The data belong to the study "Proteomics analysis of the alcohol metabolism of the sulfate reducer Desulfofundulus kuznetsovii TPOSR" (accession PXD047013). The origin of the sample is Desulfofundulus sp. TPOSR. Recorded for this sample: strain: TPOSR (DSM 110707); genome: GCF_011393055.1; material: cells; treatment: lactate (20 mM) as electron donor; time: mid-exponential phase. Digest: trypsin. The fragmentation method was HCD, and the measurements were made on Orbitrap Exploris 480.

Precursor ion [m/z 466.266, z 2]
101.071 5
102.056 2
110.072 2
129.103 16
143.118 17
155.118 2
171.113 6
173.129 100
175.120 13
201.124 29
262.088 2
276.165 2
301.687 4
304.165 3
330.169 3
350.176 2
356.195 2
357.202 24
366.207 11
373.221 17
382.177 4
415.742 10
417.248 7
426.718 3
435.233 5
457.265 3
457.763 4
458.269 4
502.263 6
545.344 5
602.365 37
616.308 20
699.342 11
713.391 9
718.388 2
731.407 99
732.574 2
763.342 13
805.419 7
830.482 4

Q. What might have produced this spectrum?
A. TVEGKLER [0.99]

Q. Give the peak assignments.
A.
102.056,E immonium
173.129,a2
175.120,y1
201.124,b2
301.687,y5(2+)
304.165,y2
330.169,b3
357.202,y6-18(2+)
366.207,y6(2+)
415.742,y7(2+)
417.248,y3
457.265,parent-18(2+)
545.344,y4
602.365,y5
713.391,y6-18
731.407,y6
830.482,y7
Likely also present: GLM(ox)NEPTR (2+, m/z 467.23): b2 171.113, y3 373.221, y4 502.263, y5 616.308, y6 763.342